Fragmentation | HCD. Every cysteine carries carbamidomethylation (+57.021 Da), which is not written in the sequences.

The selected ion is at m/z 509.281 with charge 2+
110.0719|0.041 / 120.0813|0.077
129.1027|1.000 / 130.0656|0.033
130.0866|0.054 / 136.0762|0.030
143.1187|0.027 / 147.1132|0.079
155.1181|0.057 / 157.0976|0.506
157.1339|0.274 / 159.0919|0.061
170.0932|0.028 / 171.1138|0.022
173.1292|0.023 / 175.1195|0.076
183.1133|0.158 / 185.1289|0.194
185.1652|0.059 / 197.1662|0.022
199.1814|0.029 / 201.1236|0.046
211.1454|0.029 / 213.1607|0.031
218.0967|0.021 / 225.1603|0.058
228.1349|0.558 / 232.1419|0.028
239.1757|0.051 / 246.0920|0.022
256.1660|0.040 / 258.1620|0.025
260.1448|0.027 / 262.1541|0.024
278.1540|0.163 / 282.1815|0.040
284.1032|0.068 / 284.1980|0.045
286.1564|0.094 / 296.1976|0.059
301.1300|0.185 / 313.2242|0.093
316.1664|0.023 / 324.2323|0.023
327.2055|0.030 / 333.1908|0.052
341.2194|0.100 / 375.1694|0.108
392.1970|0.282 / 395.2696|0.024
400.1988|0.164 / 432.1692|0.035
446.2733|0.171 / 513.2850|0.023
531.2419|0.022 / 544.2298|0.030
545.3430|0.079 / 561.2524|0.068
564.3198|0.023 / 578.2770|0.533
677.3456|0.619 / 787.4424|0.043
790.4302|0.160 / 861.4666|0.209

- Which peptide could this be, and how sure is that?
  - GVALVWNMK (prob. 0.99)

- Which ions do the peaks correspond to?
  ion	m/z
a2	129.10
y5	677.35
b3	228.13
y4	578.28
b2	157.10
y3	392.20
int(AL-28)	157.13
y7	861.47
int(AL)	185.13
int(WN)	301.13
int(VWN)	400.20
y2	278.15
y6	790.43
y3-17	375.17
b4	341.22
int(VW)	286.16
a4	313.22
y1	147.11
y4-17	561.25
Imm-W	159.09
int(LV-28)	185.17
y1-17	130.09
int(VAL)	284.20
int(WNM)	432.17
int(LV)	213.16
y2-18	260.14
int(VA-28)	143.12
int(VW-28)	258.16
int(LVWN)	513.29
int(VA)	171.11
int(VWNM)	531.24
int(NM)	246.09
int(NM-28)	218.10

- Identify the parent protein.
  Cytoplasmic dynein 1 intermediate chain 2 (DYNC1I2, Q13409), residues 311 to 319 (not unique: other genes encoding it, 1).